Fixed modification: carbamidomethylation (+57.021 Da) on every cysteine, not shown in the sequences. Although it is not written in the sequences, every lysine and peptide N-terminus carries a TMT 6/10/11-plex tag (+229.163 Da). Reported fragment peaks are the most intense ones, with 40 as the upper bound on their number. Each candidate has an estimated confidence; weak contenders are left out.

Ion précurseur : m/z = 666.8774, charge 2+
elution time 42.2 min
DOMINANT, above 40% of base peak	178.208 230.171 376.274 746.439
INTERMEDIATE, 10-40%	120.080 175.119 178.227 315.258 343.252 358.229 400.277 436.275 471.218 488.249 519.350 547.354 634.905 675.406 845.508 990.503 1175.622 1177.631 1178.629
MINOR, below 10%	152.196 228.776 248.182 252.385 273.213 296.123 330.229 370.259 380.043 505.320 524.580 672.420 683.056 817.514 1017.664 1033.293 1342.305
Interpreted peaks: 175.119 y1 +R, 488.249 y4 +PSE, 990.503 y9, 343.252 b1 +I, 400.277 b2 +G, 547.354 b3 +F, 675.406 b4 +Q, 746.439 b5 +A, 845.508 b6 +V, 471.218 y4-17, 315.258 a1, 519.350 a3, 817.514 a6, 120.080 imm F, 230.171 tag ion
ID: IGFQAVPSER, confident, 99%
Share of listed intensity explained: 48%
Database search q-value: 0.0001
Protein's organism: Mus musculus

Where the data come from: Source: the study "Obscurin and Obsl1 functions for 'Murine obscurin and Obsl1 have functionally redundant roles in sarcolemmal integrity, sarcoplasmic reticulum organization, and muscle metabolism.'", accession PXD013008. The material is from Mus musculus. Recorded for this sample: run type: fraction series; material: tibialis anterior muscle. enzyme=trypsin. Note that the data were acquired on LTQ Orbitrap Elite with HCD fragmentation.